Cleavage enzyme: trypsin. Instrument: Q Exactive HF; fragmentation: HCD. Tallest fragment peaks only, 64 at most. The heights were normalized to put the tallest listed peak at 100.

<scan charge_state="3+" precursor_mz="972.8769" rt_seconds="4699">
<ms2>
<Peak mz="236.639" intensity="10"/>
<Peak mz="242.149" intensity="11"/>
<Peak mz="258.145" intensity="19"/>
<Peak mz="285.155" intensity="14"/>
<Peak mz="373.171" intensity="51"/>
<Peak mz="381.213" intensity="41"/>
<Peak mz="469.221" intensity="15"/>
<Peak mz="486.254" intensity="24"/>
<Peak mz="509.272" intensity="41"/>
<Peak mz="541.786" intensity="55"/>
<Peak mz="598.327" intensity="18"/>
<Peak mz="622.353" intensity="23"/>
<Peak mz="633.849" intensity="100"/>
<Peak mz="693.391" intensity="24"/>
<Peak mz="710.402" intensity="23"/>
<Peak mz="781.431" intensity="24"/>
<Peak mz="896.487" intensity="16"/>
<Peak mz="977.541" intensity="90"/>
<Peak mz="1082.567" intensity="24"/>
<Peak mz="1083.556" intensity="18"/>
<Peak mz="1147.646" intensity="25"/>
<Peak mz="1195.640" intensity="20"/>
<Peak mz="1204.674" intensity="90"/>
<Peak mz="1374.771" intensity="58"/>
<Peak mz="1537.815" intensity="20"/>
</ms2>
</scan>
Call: [+57.0215]-ISDIKPGQWIAIYGLGGLGNLALQYAK, fair
Neutral mass: 2915.609 Da
Fragment ions: 242.149 [int. LQ]; 258.145 [b2+]; 285.155 [int. LGN]; 373.171 [b3+]; 381.213 [y3+]; 469.221 [int. PGQW]; 486.254 [b4+]; 509.272 [y4+]; 541.786 [b9++]; 598.327 [b10++]; 622.353 [y5+]; 633.849 [b11++]; 693.391 [y6+]; 896.487 [b8+]; 977.541 [y9+]; 1082.567 [b9+]; 1147.646 [y11+]; 1195.640 [b10+]; 1204.674 [y12+]; 1374.771 [y14+]; 1537.815 [y15+]